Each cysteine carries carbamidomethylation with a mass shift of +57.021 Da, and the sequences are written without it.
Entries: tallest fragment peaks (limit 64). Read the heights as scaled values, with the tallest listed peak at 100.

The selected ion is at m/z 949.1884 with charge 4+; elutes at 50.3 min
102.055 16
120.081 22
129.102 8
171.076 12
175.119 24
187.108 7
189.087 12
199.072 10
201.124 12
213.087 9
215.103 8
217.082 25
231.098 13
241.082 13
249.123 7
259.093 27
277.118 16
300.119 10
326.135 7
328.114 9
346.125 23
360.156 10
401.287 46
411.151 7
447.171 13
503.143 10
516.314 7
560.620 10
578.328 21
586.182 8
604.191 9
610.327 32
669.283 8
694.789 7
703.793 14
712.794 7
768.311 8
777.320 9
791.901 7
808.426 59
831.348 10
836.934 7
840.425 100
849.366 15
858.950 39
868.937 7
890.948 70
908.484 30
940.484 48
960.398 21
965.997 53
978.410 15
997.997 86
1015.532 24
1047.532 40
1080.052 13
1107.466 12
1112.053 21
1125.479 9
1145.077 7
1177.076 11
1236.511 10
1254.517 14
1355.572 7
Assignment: EEDM(+15.99)TKVEFETSEEVDVTPTFDTM(+15.99)GLREDLLR, 99%
Elemental formula: C160H253N39O63S2
Calculated mass: 3792.7234 Da
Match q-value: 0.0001
From protein: Eukaryotic initiation factor 4A-III (EIF4A3, P38919)
Measured neutral mass: 3792.724 Da
Explained peaks: 102.055 -> a1, 120.081 -> Imm-F, 171.076 -> int. TS-H2O, 175.119 -> y1, 187.108 -> int. VD-CO, 189.087 -> int. TS, 199.072 -> int. SE-H2O, 201.124 -> int. VT, 215.103 -> int. VD, 217.082 -> int. SE, 231.098 -> a2, 241.082 -> b2-H2O, 249.123 -> int. TF, 259.093 -> b2, 277.118 -> int. EF, 346.125 -> a3, 401.287 -> y3, 447.171 -> int. ETSE, 503.143 -> b4-H2O, 516.314 -> y4, 560.620 -> y14+++, 578.328 -> y10-CH4SO++, 604.191 -> b5-H2O, 610.327 -> y10++, 669.283 -> b11-H2O++, 712.794 -> b12-H2O++, 777.320 -> b13-H2O++, 791.901 -> y13++, 808.426 -> y14-CH4SO++, 840.425 -> y14++, 849.366 -> b7, 858.950 -> y15-CH4SO++, 890.948 -> y15++, 908.484 -> y16-CH4SO++, 940.484 -> y16++, 960.398 -> b8-H2O, 965.997 -> y17-CH4SO++, 978.410 -> b8, 997.997 -> y17++, 1015.532 -> y18-CH4SO++, 1047.532 -> y18++, 1080.052 -> y19-CH4SO++, 1107.466 -> b9-H2O, 1112.053 -> y19++, 1125.479 -> b9, 1236.511 -> b10-H2O, 1254.517 -> b10, 1355.572 -> b11

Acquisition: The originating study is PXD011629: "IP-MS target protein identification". Sample conditions: material: SDS-PAGE gel band of immunoprecipitate; treatment: immunoprecipitation with monoclonal antibody; extract: antibody pull-down, in-gel digest. The digest was prepared with trypsin. Precursors were fragmented using HCD.